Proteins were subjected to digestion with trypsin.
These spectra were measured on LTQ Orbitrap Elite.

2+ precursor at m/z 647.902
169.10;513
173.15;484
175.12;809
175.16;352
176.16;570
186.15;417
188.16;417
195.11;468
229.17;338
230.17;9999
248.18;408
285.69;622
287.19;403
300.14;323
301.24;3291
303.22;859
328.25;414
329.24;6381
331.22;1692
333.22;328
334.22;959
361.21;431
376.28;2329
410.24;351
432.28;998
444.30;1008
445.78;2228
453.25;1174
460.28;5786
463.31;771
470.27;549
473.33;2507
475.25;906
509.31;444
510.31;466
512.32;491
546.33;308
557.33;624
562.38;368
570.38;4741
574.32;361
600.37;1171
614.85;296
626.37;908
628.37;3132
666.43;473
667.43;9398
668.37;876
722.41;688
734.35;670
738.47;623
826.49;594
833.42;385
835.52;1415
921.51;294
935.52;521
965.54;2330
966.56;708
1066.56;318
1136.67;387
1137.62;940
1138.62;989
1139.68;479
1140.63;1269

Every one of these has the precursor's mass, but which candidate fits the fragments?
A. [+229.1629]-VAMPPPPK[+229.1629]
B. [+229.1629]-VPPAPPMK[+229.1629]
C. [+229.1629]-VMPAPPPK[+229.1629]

Pick C, [+229.1629]-VMPAPPPK[+229.1629].

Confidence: secure
Peak identities: 376.28 y1; 473.33 y2; 570.38 y3; 667.43 y4; 334.22 y4^2; 738.47 y5; 835.52 y6; 966.56 y7; 329.24 b1; 460.28 b2; 557.33 b3; 628.37 b4; 301.24 a1; 432.28 a2; 600.37 a4; 169.10 int(PA); 195.11 int(PP); 300.14 int(MPA); 230.17 tag ion